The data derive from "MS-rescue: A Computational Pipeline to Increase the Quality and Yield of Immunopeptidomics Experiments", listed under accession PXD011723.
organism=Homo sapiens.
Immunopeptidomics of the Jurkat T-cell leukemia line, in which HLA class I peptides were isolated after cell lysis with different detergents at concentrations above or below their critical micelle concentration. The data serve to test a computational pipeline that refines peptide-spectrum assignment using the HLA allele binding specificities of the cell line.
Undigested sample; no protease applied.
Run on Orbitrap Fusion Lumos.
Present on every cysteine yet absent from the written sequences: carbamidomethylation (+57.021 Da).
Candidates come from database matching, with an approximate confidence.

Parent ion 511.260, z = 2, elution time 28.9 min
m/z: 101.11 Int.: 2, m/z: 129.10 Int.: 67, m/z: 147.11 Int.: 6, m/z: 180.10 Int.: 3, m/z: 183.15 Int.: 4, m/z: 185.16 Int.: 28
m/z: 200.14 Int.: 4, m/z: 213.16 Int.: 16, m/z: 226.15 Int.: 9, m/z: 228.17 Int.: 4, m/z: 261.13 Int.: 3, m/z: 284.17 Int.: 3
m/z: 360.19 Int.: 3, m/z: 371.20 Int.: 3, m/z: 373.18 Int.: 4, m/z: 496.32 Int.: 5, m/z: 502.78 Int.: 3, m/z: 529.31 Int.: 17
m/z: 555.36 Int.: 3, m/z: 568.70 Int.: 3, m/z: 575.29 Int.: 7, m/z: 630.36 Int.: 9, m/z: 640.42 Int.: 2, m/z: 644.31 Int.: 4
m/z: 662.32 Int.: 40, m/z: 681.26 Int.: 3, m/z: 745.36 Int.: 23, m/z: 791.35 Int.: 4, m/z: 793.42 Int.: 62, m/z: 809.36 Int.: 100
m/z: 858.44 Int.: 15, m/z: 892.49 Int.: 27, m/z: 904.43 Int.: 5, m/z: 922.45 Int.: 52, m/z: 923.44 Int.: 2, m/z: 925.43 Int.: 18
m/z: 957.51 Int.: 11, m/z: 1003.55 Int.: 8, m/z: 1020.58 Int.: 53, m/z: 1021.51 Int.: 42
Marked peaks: 147.11 y1 +K; 284.17 y2 +H; 371.20 y3 +S; 575.29 y5 +GF; 662.32 y6 +S; 809.36 y7 +M[Oxidation]; 922.45 y8 +L; 213.16 b2 +VL; 360.19 b3 +M[Oxidation]; 129.10 y1-H2O; 644.31 y6-H2O; 745.36 y7-CH4SO; 791.35 y7-H2O; 858.44 y8-CH4SO; 904.43 y8-H2O; 185.16 a2; 1021.51 precursor; 261.13 internal-LM[Oxidation]; 101.11 immonium K
Best candidate: VLM[Oxidation]SGFSHK
ID confidence: 0.99
Next best: none in contention
Mods: oxidation on M3 | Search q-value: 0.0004 | Source protein: AMP deaminase 2 (AMPD2, Q01433) | Organism: Homo sapiens | Precursor neutral mass: 1020.505 Da | Stretches of unproven order: G5-F6